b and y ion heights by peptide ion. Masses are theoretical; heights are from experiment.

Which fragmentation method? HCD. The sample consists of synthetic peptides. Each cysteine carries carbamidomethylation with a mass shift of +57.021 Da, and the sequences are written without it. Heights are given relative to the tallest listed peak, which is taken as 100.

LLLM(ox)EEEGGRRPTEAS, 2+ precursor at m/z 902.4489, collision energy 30
m/z: 227.175 | ab: 100 | label: b2
m/z: 340.259 | ab: 24 | label: b3
m/z: 465.741 | ab: 34 | label: y9++
m/z: 504.230 | ab: 33 | label: y5
m/z: 530.263 | ab: 40 | label: y10++
m/z: 594.784 | ab: 75 | label: y11++
m/z: 650.838 | ab: 30 | label: b11++
m/z: 660.331 | ab: 27 | label: y6
m/z: 814.409 | ab: 68 | label: b14++
m/z: 849.928 | ab: 71 | label: b15++
m/z: 874.423 | ab: 33 | label: b7
m/z: 930.475 | ab: 51 | label: y9

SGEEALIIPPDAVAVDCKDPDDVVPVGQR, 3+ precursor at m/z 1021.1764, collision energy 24
m/z: 175.119 | ab: 3 | label: y1
m/z: 274.103 | ab: 3 | label: b3
m/z: 403.146 | ab: 5 | label: b4
m/z: 474.183 | ab: 17 | label: b5
m/z: 556.320 | ab: 10 | label: y5
m/z: 587.267 | ab: 40 | label: b6
m/z: 700.351 | ab: 47 | label: b7
m/z: 754.457 | ab: 4 | label: y7
m/z: 813.435 | ab: 24 | label: b8
m/z: 869.484 | ab: 4 | label: y8
m/z: 970.481 | ab: 2 | label: y18++
m/z: 1027.994 | ab: 3 | label: y19++
m/z: 1076.521 | ab: 3 | label: y20++
m/z: 1081.564 | ab: 12 | label: y10
m/z: 1097.023 | ab: 2 | label: b21++
m/z: 1125.047 | ab: 100 | label: y21++
m/z: 1181.589 | ab: 43 | label: y22++
m/z: 1196.591 | ab: 6 | label: y11
m/z: 1238.131 | ab: 20 | label: y23++
m/z: 1294.673 | ab: 4 | label: y24++
m/z: 1484.716 | ab: 5 | label: y13

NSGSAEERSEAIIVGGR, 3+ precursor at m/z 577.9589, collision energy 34
m/z: 175.119 | ab: 30 | label: y1
m/z: 202.082 | ab: 18 | label: b2
m/z: 259.104 | ab: 3 | label: b3
m/z: 289.162 | ab: 16 | label: y3
m/z: 388.230 | ab: 30 | label: y4
m/z: 501.314 | ab: 27 | label: y5
m/z: 524.221 | ab: 3 | label: b10++
m/z: 529.309 | ab: 9 | label: y10++
m/z: 593.831 | ab: 24 | label: y11++
m/z: 614.398 | ab: 8 | label: y6
m/z: 658.352 | ab: 22 | label: y12++
m/z: 685.436 | ab: 5 | label: y7
m/z: 693.870 | ab: 37 | label: y13++
m/z: 737.386 | ab: 38 | label: y14++
m/z: 765.897 | ab: 100 | label: y15++
m/z: 779.379 | ab: 3 | label: b16++
m/z: 809.413 | ab: 37 | label: y16++
m/z: 1231.555 | ab: 4 | label: b12

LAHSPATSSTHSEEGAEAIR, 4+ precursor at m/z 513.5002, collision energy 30
m/z: 175.119 | ab: 32 | label: y1
m/z: 180.124 | ab: 3 | label: y3++
m/z: 185.128 | ab: 10 | label: b2
m/z: 244.645 | ab: 3 | label: y4++
m/z: 253.640 | ab: 9 | label: b5++
m/z: 280.164 | ab: 6 | label: y5++
m/z: 288.203 | ab: 26 | label: y2
m/z: 289.158 | ab: 12 | label: b6++
m/z: 322.187 | ab: 24 | label: b3
m/z: 339.682 | ab: 10 | label: b7++
m/z: 359.240 | ab: 84 | label: y3
m/z: 393.191 | ab: 7 | label: b12+++
m/z: 409.219 | ab: 39 | label: b4
m/z: 477.238 | ab: 7 | label: b10++
m/z: 488.283 | ab: 100 | label: y4
m/z: 492.230 | ab: 12 | label: y14+++
m/z: 506.272 | ab: 3 | label: b5
m/z: 545.767 | ab: 4 | label: b11++
m/z: 548.260 | ab: 4 | label: y16+++
m/z: 549.762 | ab: 28 | label: y10++
m/z: 559.320 | ab: 17 | label: y5
m/z: 577.309 | ab: 34 | label: b6
m/z: 589.283 | ab: 4 | label: b12++
m/z: 600.286 | ab: 9 | label: y11++
m/z: 616.341 | ab: 31 | label: y6
m/z: 643.802 | ab: 30 | label: y12++
m/z: 653.805 | ab: 13 | label: b13++
m/z: 687.318 | ab: 90 | label: y13++
m/z: 718.326 | ab: 17 | label: b14++
m/z: 737.842 | ab: 58 | label: y14++
m/z: 745.384 | ab: 12 | label: y7
m/z: 746.837 | ab: 58 | label: b15++
m/z: 773.361 | ab: 13 | label: y15++
m/z: 782.355 | ab: 19 | label: b16++
m/z: 874.427 | ab: 8 | label: y8
m/z: 953.469 | ab: 4 | label: b10
m/z: 961.458 | ab: 22 | label: y9

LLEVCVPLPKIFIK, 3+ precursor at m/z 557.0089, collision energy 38
m/z: 147.113 | ab: 42 | label: y1
m/z: 227.175 | ab: 60 | label: b2
m/z: 260.197 | ab: 23 | label: y2
m/z: 356.218 | ab: 14 | label: b3
m/z: 407.265 | ab: 22 | label: y3
m/z: 478.321 | ab: 18 | label: y8++
m/z: 520.349 | ab: 13 | label: y4
m/z: 527.855 | ab: 2 | label: y9++
m/z: 615.317 | ab: 3 | label: b5
m/z: 648.444 | ab: 8 | label: y5
m/z: 745.497 | ab: 92 | label: y6
m/z: 858.581 | ab: 9 | label: y7
m/z: 955.634 | ab: 100 | label: y8
m/z: 1054.702 | ab: 10 | label: y9
m/z: 1214.733 | ab: 6 | label: y10